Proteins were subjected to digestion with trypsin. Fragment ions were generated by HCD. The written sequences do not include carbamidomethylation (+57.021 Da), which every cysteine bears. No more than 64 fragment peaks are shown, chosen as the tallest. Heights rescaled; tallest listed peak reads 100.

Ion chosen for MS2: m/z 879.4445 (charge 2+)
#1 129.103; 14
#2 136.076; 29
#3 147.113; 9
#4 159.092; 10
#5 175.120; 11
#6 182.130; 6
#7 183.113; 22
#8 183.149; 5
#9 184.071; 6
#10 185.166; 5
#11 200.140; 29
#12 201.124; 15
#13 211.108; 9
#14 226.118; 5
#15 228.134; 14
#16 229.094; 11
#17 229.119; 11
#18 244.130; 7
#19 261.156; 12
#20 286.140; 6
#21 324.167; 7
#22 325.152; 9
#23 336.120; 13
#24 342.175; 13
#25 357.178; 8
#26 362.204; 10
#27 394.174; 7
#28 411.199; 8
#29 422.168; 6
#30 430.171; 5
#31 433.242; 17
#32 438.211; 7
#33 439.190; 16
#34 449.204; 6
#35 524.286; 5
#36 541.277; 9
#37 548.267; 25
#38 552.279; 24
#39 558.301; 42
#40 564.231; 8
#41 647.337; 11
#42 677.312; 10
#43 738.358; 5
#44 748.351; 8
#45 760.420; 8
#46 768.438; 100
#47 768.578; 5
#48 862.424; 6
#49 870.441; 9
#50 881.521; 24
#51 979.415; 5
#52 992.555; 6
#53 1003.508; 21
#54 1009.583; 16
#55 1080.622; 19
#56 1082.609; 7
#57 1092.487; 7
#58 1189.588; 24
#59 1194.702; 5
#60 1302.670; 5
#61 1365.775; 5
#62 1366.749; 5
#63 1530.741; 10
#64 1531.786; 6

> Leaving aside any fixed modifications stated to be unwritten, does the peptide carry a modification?
Nope.

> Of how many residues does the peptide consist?
15 residues long.

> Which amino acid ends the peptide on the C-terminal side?
Lysine, i.e. K.

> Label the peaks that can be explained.
147.113 = y1 +K | 261.156 = y2 +N | 362.204 = y3 +T | 433.242 = y4 +A | 548.267 = y5 +D | 647.337 = y6 +V | 760.420 = y7 +L | 1003.508 = y9 +NE | 1189.588 = y10 +W | 1302.670 = y11 +L | 1530.741 = y13 +NN | 228.134 = b2 +QV | 342.175 = b3 +N | 129.103 = y1-H2O | 244.130 = y2-NH3 | 211.108 = b2-NH3 | 324.167 = b3-H2O | 325.152 = b3-NH3 | 438.211 = b4-H2O | 439.190 = b4-NH3 | 552.279 = b5-NH3 | 738.358 = b6-NH3 | 200.140 = a2 | 870.441 = precursor-H2O++ | 286.140 = internal VDA | 357.178 = internal NEL | 430.171 = internal WNE | 159.092 = imm. W

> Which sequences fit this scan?
1) QVNNLWNELVDATNK	0.99

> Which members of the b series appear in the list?
b2 and b3.